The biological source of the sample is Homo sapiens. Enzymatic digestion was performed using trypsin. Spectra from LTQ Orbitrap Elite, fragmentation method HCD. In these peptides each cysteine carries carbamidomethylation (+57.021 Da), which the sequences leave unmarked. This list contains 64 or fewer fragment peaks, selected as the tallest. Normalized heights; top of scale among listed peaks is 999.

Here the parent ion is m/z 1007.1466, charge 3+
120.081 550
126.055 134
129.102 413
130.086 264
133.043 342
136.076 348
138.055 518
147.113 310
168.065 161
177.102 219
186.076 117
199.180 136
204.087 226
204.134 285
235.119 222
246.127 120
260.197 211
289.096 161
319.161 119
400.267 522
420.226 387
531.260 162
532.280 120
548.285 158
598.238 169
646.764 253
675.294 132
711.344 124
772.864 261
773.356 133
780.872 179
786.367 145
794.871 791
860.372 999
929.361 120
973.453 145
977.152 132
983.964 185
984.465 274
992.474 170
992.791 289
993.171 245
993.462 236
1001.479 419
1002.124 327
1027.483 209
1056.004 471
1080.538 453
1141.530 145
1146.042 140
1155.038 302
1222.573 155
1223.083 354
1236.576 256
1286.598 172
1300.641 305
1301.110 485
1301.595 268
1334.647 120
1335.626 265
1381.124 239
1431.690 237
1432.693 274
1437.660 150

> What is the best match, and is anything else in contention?
* RWELCDIPRCTTPPPSSGPTYQCLK: 99%

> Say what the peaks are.
147.113 y1, 260.197 y2, 420.226 y3, 548.285 y4, 711.344 y5, 1334.647 y12, 1431.690 y13, 1080.538 y19 2+, 860.372 b6, 973.453 b7, 794.871 b12 2+, 983.964 b16 2+, 1027.483 b17 2+, 1155.038 b20 2+, 1236.576 b21 2+, 129.102 y1-H2O, 130.086 y1-NH3, 531.260 y4-NH3, 1146.042 b20-H2O 2+, 1001.479 p-NH3 3+, 289.096 int(QC), 133.043 immonium C(cam), 136.076 immonium Y, 984.465 b16 2+ 13C, 1432.693 y13 13C